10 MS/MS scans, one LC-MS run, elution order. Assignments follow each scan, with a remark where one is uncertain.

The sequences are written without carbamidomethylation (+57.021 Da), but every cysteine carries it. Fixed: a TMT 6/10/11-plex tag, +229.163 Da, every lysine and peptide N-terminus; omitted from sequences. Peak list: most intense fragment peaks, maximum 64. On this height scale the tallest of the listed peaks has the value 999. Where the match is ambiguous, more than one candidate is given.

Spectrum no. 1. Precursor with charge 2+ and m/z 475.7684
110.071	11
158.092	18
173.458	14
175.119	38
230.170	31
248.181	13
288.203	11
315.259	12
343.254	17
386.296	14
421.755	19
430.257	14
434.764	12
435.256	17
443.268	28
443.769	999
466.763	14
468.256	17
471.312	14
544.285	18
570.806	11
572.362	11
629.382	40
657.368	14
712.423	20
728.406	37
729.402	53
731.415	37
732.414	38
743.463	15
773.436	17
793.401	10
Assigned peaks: 158.092 [y1-NH3], 175.119 [y1], 230.170 [tag ion], 315.259 [a1], 343.254 [b1], 386.296 [a2], 443.769 [prec-CH4SO^2], 466.763 [prec-H2O^2], 471.312 [b3], 544.285 [y6-CH4SO], 712.423 [b6-CH4SO]
Hits:
* LAGM(ox)TGR [90%]
Formula: C36[13C]4H72N11[15N]O12S; Calculated monoisotopic mass: 949.5218 Da; Precursor error: +0.5 ppm; Observed mass: 949.522 Da; Residues whose order the peaks leave open: A2-G3, M4-G6

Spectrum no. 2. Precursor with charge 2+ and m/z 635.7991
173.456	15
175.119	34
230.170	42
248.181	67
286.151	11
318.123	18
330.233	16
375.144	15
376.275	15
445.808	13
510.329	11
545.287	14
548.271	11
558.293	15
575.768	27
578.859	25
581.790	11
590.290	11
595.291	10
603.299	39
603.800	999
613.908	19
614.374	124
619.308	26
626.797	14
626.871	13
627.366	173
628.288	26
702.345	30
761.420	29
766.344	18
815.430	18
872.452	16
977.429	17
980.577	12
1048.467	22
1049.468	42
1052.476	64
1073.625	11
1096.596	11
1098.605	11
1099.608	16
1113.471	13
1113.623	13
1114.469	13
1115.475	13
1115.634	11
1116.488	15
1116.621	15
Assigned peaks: 175.119 [y1], 230.170 [tag ion], 318.123 [y2-NH3], 375.144 [y3-NH3], 548.271 [b3], 603.800 [prec-CH4SO^2], 619.308 [b4], 626.797 [prec-H2O^2], 702.345 [b5-CH4SO], 766.344 [b5], 815.430 [b6-CH4SO], 872.452 [b7-CH4SO]
Hits:
* GCTAM(ox)IGCR [90%]
Formula: C46[13C]4H88N15[15N]O16S3; Calculated monoisotopic mass: 1269.5831 Da; Precursor error: +0.4 ppm; Observed mass: 1269.584 Da; Residues whose order the peaks leave open: G1-T3, I6-C8

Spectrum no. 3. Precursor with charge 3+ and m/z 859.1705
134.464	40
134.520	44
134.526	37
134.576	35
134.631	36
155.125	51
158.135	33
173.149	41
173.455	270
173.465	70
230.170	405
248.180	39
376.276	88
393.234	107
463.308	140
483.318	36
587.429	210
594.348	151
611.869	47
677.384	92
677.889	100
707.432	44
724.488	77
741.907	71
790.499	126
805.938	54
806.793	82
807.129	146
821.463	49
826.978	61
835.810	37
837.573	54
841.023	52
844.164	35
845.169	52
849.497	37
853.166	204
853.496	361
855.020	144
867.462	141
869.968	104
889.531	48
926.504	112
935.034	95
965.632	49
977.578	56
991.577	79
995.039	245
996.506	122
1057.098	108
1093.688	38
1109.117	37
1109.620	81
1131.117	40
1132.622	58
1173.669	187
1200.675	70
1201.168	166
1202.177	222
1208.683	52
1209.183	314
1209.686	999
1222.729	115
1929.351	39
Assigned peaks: 230.170 [tag ion], 376.276 [y1], 463.308 [y2], 483.318 [b4^2], 587.429 [b1], 594.348 [y3], 611.869 [b6^2], 677.384 [y7^2], 677.889 [y7^2 iso1], 707.432 [y4], 724.488 [b2], 741.907 [y8^2], 790.499 [b7^2], 805.938 [y9^2], 837.573 [b3], 853.166 [prec-H2O^3], 853.496 [prec-NH3^3], 855.020 [b8^2], 867.462 [y5], 869.968 [y10^2], 926.504 [y11^2], 935.034 [b9^2], 965.632 [b4], 991.577 [b10^2], 995.039 [y12^2], 996.506 [y6], 1057.098 [b11^2], 1093.688 [b5], 1222.729 [b6]
Hits:
* KHLQQEKECLMSK [99%]
Formula: C101[13C]16H199N25[15N]4O30S2; Calculated monoisotopic mass: 2574.4797 Da; Precursor error: +3.9 ppm; Observed mass: 2574.490 Da; Residues whose order the peaks leave open: none

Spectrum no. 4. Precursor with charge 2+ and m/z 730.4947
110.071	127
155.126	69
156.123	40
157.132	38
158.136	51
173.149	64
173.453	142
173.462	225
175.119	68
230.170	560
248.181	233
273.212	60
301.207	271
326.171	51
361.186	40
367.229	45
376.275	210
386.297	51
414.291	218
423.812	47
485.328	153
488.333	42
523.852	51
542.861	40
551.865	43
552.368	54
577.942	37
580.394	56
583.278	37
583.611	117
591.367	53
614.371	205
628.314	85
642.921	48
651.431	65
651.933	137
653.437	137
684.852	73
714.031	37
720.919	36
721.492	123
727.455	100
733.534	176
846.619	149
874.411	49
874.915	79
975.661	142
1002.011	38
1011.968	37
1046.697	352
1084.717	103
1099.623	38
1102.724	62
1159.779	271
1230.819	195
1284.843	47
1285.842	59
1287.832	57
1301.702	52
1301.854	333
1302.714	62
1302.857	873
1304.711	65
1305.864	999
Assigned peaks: 230.170 [tag ion], 273.212 [a1], 301.207 [b1], 376.275 [y1], 386.297 [a2], 414.291 [b2], 485.328 [b3], 488.333 [y4^2], 523.852 [y5^2], 542.861 [b6^2], 580.394 [y6^2], 614.371 [b4], 721.492 [prec-H2O^2], 727.455 [b5], 733.534 [y2], 846.619 [y3], 975.661 [y4], 1046.697 [y5], 1084.717 [b6], 1159.779 [y6]
Hits:
* AIAEIKK [80%]
* ALAEIKK [15%]
Observed mass: 1458.975 Da

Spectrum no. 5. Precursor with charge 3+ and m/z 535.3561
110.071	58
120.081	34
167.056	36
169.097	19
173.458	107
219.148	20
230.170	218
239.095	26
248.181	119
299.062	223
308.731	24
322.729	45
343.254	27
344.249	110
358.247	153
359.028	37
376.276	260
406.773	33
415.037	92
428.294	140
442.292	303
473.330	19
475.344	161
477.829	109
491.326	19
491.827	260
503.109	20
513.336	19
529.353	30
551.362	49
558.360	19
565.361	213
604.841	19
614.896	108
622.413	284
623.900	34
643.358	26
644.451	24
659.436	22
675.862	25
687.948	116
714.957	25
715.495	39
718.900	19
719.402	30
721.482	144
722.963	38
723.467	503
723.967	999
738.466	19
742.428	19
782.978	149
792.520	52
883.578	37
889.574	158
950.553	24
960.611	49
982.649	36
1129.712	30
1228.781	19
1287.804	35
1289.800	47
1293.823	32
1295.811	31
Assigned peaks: 120.081 [imm F], 169.097 [internal AP], 230.170 [tag ion], 322.729 [b2^2], 358.247 [b3^2], 376.276 [y1], 406.773 [b4^2], 442.292 [b5^2], 475.344 [y2], 491.827 [b6^2], 529.353 [prec-H2O^3], 565.361 [b7^2], 614.896 [b8^2], 622.413 [y3], 644.451 [b2], 659.436 [y8^2], 721.482 [y4], 792.520 [y5], 883.578 [b5], 889.574 [y6], 960.611 [y7], 982.649 [b6], 1129.712 [b7], 1228.781 [b8]
Hits:
* GKAPAVFVK [99%]
Formula: C68[13C]12H133N14[15N]3O16; Calculated monoisotopic mass: 1603.0430 Da; Precursor error: +2.2 ppm; Observed mass: 1603.046 Da; Residues whose order the peaks leave open: none

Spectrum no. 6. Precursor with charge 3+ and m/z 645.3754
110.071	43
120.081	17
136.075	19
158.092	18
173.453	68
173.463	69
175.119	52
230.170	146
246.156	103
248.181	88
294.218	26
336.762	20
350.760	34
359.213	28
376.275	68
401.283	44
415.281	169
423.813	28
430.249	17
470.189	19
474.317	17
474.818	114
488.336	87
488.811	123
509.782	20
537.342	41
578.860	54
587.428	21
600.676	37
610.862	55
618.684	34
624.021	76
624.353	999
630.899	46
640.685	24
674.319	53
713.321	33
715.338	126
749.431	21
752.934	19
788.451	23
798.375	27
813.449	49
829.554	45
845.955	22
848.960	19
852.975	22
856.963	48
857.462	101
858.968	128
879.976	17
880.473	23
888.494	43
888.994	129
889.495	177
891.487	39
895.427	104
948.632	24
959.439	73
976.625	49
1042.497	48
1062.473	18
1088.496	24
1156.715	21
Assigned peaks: 230.170 [tag ion], 359.213 [b1], 376.275 [y1], 423.813 [y3^2], 430.249 [b2], 488.336 [y4^2], 630.899 [y7^2], 674.319 [b4], 752.934 [y9^2], 788.451 [y10^2], 1088.496 [b8]
Hits:
* EAEDVADEIKK [90%]
Formula: C76[13C]12H147N16[15N]3O28; Calculated monoisotopic mass: 1933.0977 Da; Precursor error: +3.5 ppm; Observed mass: 1933.104 Da; Residues whose order the peaks leave open: E3-D4, V5-D7, I9-K10

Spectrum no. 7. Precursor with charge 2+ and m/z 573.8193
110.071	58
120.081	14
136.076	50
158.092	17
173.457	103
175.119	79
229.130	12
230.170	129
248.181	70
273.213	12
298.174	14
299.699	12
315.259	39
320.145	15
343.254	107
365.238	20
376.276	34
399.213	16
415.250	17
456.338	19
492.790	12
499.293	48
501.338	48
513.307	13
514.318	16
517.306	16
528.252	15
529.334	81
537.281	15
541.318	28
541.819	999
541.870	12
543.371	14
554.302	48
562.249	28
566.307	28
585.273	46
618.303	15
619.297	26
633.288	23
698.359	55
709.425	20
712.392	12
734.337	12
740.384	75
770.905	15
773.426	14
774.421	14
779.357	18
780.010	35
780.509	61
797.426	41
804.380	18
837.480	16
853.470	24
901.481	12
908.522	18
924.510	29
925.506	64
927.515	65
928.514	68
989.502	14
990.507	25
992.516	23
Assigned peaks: 158.092 [y1-NH3], 175.119 [y1], 229.130 [y2-NH3], 230.170 [tag ion], 315.259 [a1], 343.254 [b1], 501.338 [a2], 529.334 [b2], 541.819 [prec-CH4SO^2], 554.302 [y5-CH4SO], 618.303 [y5], 709.425 [b4-CH4SO], 740.384 [y6-CH4SO], 773.426 [b4], 804.380 [y6], 837.480 [b5-CH4SO], 901.481 [b5], 908.522 [b6-CH4SO]
Hits:
* LWPM(ox)QAR [90%]
Formula: C49[13C]4H84N13[15N]O12S; Calculated monoisotopic mass: 1145.6218 Da; Precursor error: +1.9 ppm; Observed mass: 1145.624 Da; Residues whose order the peaks leave open: P3-M4

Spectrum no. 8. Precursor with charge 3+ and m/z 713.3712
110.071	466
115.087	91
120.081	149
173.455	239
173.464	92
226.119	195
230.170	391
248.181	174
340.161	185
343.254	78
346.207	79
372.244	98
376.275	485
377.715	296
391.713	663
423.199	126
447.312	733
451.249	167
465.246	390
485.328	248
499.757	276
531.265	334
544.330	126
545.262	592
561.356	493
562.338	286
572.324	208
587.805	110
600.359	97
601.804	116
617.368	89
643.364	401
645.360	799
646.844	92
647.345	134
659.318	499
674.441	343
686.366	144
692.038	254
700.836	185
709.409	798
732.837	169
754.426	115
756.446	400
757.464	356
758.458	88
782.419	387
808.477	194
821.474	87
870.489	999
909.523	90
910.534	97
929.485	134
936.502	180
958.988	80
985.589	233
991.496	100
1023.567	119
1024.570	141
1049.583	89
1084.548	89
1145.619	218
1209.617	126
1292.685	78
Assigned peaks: 110.071 [imm H], 120.081 [imm F], 230.170 [tag ion], 372.244 [b2], 376.275 [y1], 391.713 [b5^2], 447.312 [y2], 465.246 [b6^2], 485.328 [b3], 544.330 [y3-NH3], 545.262 [b7^2], 561.356 [y3], 601.804 [b8^2], 617.368 [a4], 645.360 [b4], 659.318 [b9^2], 674.441 [y4], 692.038 [prec-CH4SO^3], 732.837 [b10^2], 754.426 [a5], 782.419 [b5], 821.474 [y5], 929.485 [b6], 936.502 [y6], 985.589 [y7-CH4SO], 1049.583 [y7], 1145.619 [y8-CH4SO], 1209.617 [y8], 1292.685 [y9-CH4SO]
Hits:
* AALCHFCIDM(ox)LNAK [99%]
Formula: C87[13C]8H154N22[15N]2O25S3; Calculated monoisotopic mass: 2137.0888 Da; Precursor error: +1.4 ppm; Observed mass: 2137.092 Da; Residues whose order the peaks leave open: A1-A2

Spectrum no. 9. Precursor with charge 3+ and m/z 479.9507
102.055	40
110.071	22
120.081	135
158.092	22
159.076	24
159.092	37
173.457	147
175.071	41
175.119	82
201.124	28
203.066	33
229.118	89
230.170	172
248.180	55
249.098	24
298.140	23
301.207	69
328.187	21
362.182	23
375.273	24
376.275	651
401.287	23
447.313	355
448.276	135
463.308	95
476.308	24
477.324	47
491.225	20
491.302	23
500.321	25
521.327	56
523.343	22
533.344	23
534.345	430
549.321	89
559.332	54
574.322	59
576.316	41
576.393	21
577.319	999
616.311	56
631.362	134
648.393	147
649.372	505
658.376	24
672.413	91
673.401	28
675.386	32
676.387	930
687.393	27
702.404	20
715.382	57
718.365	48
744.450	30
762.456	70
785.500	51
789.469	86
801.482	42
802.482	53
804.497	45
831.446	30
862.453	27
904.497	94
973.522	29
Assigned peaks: 102.055 [imm E], 120.081 [imm F], 159.076 [internal SA], 175.071 [internal DS-CO], 201.124 [internal EV-CO], 203.066 [internal DS], 229.118 [internal EV], 230.170 [tag ion], 301.207 [b1], 328.187 [internal VLD], 376.275 [y1], 447.313 [y2], 448.276 [b2], 534.345 [y3], 549.321 [a3], 577.319 [b3], 631.362 [y4-H2O], 648.393 [a4], 649.372 [y4], 658.376 [b4-H2O], 676.387 [b4], 744.450 [y5-H2O], 762.456 [y5], 789.469 [b5], 904.497 [b6], 973.522 [b7-H2O]
Hits:
* AFEVLDSAK [99%]
Formula: C60[13C]8H110N12[15N]2O19; Calculated monoisotopic mass: 1436.8281 Da; Precursor error: +1.5 ppm; Observed mass: 1436.830 Da; Residues whose order the peaks leave open: none

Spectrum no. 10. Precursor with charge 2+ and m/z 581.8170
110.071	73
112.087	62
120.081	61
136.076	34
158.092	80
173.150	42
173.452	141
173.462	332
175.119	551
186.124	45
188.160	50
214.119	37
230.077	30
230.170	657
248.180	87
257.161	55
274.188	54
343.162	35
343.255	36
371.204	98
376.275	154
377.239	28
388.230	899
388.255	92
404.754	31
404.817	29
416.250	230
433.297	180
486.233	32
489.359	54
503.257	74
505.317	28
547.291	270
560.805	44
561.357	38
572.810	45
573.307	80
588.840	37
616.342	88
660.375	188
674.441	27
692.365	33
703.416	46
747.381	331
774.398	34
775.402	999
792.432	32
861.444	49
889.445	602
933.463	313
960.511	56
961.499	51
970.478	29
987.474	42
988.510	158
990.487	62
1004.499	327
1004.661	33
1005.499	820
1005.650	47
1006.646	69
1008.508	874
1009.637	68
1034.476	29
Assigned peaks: 112.087 [imm R-NH3], 158.092 [y1-NH3], 175.119 [y1], 186.124 [internal NV-CO], 214.119 [internal NV], 230.077 [internal DN], 230.170 [tag ion], 257.161 [y2-NH3], 274.188 [y2], 343.162 [internal LDN], 371.204 [y3-NH3], 388.230 [y3], 388.255 [a1], 416.250 [b1], 486.233 [y4-NH3], 503.257 [y4], 547.291 [b2], 572.810 [prec-H2O^2], 573.307 [prec-NH3^2], 616.342 [y5], 660.375 [b3], 747.381 [y6], 775.402 [b4], 861.444 [a5], 889.445 [b5], 988.510 [b6]
Hits:
* WMLDNVR [99%]
Formula: C49[13C]4H84N13[15N]O13S; Calculated monoisotopic mass: 1161.6168 Da; Precursor error: +2.3 ppm; Observed mass: 1161.619 Da; Residues whose order the peaks leave open: none

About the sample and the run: The analysed material came from Homo sapiens. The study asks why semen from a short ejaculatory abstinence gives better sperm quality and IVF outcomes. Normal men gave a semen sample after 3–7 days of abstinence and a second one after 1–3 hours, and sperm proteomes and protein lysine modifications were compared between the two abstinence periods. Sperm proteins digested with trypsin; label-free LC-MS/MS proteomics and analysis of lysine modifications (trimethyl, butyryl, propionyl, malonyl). Sample conditions: material: sperm from semen; clinical group: normal. Cleavage enzyme: trypsin. The spectra come from Orbitrap Fusion, and fragmentation was by HCD.